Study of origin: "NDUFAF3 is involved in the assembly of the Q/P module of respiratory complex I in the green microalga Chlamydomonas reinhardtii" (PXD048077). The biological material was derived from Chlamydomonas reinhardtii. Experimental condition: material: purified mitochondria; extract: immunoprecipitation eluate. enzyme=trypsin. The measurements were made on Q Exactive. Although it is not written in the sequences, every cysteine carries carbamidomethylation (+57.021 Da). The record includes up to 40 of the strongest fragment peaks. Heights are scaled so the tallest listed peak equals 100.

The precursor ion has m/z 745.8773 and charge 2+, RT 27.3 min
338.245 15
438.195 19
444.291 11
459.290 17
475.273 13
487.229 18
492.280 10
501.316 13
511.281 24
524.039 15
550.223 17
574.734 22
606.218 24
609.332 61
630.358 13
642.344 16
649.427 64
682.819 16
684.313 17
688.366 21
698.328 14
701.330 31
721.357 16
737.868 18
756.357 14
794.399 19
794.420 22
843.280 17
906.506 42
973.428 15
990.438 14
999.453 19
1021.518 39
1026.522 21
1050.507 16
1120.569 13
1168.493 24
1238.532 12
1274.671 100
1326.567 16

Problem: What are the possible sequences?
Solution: DTGPVDLYEPTKR
Confidence: 99%

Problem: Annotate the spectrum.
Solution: y4 501.316, y10^2 609.332, y5 630.358, y12^2 688.366, b7 698.328, y7 906.506, b9 990.438, y11 1274.671